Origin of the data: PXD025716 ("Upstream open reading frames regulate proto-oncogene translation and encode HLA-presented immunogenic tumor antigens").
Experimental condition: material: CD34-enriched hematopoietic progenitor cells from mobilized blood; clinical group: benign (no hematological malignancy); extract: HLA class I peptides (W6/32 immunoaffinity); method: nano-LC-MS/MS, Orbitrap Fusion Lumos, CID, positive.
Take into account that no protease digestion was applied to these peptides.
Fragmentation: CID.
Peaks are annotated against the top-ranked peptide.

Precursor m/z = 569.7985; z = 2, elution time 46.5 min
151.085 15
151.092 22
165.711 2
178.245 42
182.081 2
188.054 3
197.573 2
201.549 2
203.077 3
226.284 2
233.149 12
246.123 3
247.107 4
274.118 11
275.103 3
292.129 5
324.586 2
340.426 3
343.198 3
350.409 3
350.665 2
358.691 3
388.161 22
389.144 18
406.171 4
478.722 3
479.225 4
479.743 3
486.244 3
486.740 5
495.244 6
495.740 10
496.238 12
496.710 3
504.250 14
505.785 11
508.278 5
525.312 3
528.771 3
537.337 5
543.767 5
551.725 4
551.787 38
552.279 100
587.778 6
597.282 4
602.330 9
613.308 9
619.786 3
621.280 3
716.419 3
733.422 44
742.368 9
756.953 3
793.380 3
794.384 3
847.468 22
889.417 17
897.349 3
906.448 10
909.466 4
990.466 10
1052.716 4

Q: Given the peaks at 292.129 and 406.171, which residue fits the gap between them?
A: The gap comes to 114.042. The residue that fits is asparagine (N), residue mass 114.043.

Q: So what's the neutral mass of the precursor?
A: 1137.582 Da, i.e. (m/z − 1.00728) × 2.

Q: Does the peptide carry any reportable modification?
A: Modifications to report: none.

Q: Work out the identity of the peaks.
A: 233.149 = y2 | 274.118 = b2-H2O | 275.103 = b2-NH3 | 292.129 = b2 | 343.198 = y3-H2O | 388.161 = b3-H2O | 389.144 = b3-NH3 | 406.171 = b3 | 495.244 = b8-H2O²⁺ | 495.740 = b8-NH3²⁺ | 496.238 = b8-NH3²⁺ 13C | 504.250 = b8²⁺ | 508.278 = y4 | 602.330 = internal PKFQT | 613.308 = b5-H2O | 733.422 = y6 | 847.468 = y7 | 889.417 = b7-NH3 | 906.448 = b7 | 990.466 = b8-NH3

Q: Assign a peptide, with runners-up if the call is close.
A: QYNPKFQTL
ID confidence: 0.99

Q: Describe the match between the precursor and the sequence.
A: The calculated m/z comes out at 569.7982, for an error of +0.5 ppm.

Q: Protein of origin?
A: GON-4-like protein (GON4L, Q3T8J9), residues 742 to 750 (not unique: other genes encoding it, 1).